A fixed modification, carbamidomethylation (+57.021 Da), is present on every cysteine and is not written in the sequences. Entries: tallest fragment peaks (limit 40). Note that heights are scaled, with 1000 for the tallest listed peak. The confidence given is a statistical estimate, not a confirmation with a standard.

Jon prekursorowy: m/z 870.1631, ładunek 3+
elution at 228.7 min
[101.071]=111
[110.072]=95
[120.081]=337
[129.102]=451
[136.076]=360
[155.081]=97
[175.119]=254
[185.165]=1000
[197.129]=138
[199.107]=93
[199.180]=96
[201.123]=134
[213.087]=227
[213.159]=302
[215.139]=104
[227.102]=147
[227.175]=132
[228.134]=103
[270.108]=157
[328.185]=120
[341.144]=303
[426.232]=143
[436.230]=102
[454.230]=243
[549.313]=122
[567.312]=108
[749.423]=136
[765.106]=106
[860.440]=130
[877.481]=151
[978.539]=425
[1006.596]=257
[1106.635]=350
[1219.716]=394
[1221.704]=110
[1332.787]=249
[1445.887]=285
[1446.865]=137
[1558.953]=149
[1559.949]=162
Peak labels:
y1+ +R	175.119
y3+ +FN	436.230
y4+ +L	549.313
y6+ +SI	749.423
y7+ +Q	877.481
y8+ +T	978.539
y9+ +K	1106.635
y10+ +L	1219.716
y11+ +I	1332.787
y12+ +L	1445.887
y13+ +I	1558.953
y17++	1006.596
b2+ +IV	213.159
b3+ +D	328.185
a2+	185.165
GP internal	155.081
PE-CO internal	199.107
II-CO internal	199.180
SI internal	201.123
PD internal	213.087
PE internal	227.102
II internal	227.175
NI internal	228.134
DGP internal	270.108
PEN internal	341.144
PENI internal	454.230
PENII internal	567.312
immonium Q	101.071
immonium F	120.081
y13+ isotope	1559.949
Candidate sequences:
1. IVDGPDPENIILILKTQSILFNR - 0.99
Modifications: none | Chemical formula: C119H198N30O35 | Matched intensity: 79% | Bonds covered: 14 of 22 | Organism: Homo sapiens | Order taken from the database: I1-V2, G4-D6, P7-I10, S18-I19, F21-N22

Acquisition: Sample species: Homo sapiens. Experimental condition: material: peripheral blood mononuclear cells; treatment: untreated control; extract: nuclear proteins; method: Q Exactive LC-MS/MS. The proteins underwent trypsin digestion. Fragmentation was done with HCD.